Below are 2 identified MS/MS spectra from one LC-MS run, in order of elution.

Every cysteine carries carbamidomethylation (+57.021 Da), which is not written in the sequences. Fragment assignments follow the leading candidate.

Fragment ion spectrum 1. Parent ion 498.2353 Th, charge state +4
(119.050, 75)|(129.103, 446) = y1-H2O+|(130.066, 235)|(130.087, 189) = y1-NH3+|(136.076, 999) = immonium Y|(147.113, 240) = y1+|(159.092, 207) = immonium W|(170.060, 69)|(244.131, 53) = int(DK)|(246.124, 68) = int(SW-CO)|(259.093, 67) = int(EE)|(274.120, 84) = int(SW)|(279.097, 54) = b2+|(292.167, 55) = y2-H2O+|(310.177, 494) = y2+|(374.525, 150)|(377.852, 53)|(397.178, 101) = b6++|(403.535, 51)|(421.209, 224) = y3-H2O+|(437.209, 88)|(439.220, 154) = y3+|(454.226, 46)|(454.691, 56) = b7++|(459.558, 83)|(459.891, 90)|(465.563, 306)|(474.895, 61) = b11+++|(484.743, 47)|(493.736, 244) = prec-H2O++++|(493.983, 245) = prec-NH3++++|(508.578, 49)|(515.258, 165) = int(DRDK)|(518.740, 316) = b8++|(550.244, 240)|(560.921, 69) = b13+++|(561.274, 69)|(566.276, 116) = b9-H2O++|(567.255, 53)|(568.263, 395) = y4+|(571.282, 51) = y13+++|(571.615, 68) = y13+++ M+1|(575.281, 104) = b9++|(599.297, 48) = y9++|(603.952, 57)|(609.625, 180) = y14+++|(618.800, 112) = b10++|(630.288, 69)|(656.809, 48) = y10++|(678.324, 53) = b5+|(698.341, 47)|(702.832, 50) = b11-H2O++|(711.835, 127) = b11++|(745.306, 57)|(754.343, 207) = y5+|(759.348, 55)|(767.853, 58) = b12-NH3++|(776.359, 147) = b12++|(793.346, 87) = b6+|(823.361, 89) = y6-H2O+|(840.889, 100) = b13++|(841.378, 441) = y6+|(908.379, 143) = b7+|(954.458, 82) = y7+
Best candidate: YDRDKDDKISWEEYK, confident
Calculated monoisotopic mass: 1988.9116 Da
Precursor error: +0.3 ppm

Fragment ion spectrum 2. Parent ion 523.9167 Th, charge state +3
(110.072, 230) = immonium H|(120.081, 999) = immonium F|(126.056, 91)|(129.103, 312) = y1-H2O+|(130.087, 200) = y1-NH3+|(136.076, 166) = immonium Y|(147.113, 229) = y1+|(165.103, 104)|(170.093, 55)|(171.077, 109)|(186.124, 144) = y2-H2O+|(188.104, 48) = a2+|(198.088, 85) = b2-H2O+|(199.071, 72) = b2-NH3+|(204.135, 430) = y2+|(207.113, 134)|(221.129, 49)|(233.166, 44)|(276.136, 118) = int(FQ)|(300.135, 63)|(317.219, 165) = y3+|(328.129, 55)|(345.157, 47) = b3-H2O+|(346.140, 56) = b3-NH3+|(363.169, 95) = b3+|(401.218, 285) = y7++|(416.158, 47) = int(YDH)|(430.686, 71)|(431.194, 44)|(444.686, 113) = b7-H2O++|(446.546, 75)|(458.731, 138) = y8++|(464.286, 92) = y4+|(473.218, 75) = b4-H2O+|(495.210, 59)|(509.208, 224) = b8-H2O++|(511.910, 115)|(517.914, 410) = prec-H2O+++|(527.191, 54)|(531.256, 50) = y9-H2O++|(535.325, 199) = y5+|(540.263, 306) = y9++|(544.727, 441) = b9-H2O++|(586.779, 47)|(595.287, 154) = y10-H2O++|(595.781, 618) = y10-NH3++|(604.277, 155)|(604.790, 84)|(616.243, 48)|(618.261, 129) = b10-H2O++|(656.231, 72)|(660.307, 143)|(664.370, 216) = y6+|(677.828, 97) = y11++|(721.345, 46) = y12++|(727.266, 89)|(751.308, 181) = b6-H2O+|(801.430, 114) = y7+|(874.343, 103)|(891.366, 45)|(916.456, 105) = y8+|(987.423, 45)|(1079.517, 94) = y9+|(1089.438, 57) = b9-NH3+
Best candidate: QSFQYDHEAFLGK, confident
Calculated monoisotopic mass: 1568.7260 Da
Precursor error: +1.5 ppm

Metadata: The origin of the sample is Homo sapiens. Ions fragmented via HCD.